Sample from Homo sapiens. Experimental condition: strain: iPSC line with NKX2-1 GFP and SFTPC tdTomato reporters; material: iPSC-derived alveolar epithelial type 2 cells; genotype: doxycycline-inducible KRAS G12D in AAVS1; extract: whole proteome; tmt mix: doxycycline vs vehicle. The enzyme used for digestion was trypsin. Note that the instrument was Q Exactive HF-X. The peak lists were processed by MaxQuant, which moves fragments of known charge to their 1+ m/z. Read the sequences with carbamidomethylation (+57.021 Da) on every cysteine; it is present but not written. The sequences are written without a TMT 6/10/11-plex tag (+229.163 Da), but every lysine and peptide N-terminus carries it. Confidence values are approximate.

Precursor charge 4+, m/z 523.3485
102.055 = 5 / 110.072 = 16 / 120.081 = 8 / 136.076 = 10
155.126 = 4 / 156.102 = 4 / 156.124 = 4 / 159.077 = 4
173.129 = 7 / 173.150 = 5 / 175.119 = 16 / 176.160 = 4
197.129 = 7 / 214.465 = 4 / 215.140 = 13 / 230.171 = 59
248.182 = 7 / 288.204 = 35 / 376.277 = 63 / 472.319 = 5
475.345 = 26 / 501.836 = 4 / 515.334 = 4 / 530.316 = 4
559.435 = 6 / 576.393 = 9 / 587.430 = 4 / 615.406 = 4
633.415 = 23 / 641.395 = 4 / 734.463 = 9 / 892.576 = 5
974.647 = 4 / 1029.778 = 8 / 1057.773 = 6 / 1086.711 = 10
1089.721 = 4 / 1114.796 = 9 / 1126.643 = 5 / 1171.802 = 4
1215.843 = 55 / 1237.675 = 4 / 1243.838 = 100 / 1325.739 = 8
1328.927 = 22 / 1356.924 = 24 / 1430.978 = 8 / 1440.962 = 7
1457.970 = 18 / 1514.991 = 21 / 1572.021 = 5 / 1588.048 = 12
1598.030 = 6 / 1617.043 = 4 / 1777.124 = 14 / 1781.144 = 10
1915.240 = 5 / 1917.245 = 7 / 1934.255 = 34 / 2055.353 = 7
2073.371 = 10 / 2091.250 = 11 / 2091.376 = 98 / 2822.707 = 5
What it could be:
- KKLGELTGTVK (99%)
Molecular formula: C84[13C]16H176N18[15N]4O24
Precursor mass error: +0.1 ppm
Intensity explained: 52%
Source protein: Mitochondrial import inner membrane translocase subunit TIM44 (TIMM44, O43615)
Species: Homo sapiens
Measured neutral mass: 2089.365 Da
Stretches of unproven order: K2-L3
Identified fragments: {"102.055": "imm E", "230.171": "tag ion", "376.277": "y1", "475.345": "y2", "559.435": "a1", "576.393": "y3", "587.430": "b1", "615.406": "y4-H2O", "633.415": "y4", "734.463": "y5", "1029.778": "a3", "1057.773": "b3", "1114.796": "b4", "1215.843": "a5", "1243.838": "b5", "1328.927": "a6", "1356.924": "b6", "1457.970": "b7", "1514.991": "b8", "1598.030": "b9-H2O"}